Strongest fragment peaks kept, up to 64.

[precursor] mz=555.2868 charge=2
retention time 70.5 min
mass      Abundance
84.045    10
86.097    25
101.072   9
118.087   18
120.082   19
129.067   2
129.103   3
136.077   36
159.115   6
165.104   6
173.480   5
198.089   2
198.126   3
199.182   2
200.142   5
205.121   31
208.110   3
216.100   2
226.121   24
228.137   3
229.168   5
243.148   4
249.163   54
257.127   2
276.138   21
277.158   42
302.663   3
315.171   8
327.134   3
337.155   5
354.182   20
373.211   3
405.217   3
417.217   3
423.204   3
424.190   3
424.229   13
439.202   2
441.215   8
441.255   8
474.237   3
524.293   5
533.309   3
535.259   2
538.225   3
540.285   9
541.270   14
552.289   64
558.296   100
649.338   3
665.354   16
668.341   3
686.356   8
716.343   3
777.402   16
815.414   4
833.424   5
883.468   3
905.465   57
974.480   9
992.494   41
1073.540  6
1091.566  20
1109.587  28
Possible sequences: {"YIFQPQQSV": "high, 99%"}
Mods: none; Monoisotopic mass: 1108.5553 Da; Mass error: +3.4 ppm; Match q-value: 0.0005; Organism: Homo sapiens
Assigned peaks: y1+ (118.087), y2+ (205.121), y5+ (558.296), y6+ (686.356), y7+ (833.424), b2+ (277.158), b3+ (424.229), b4+ (552.289), b5+ (649.338), b6+ (777.402), b7+ (905.465), b8+ (992.494), y3-H2O+ (315.171), y5-H2O+ (540.285), y5-NH3+ (541.270), y6-H2O+ (668.341), y7-H2O+ (815.414), b4-NH3+ (535.259), b8-H2O+ (974.480), a2+ (249.163), a4+ (524.293), internal QS-H2O (198.089), internal QP-CO (198.126), internal QS (216.100), internal QP (226.121), internal QQ (257.127), internal FQ (276.138), internal QPQ (354.182), internal PQQS (441.215), immonium Q-NH3 (84.045), immonium L/I (86.097), immonium Q (101.072), immonium F (120.082), immonium Y (136.077)

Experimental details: The origin of the sample is Homo sapiens. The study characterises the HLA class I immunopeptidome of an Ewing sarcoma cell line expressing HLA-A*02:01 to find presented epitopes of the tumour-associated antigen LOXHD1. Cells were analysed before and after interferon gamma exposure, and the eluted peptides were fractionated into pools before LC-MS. Digestion enzyme: none used. Spectra were acquired on Orbitrap Fusion.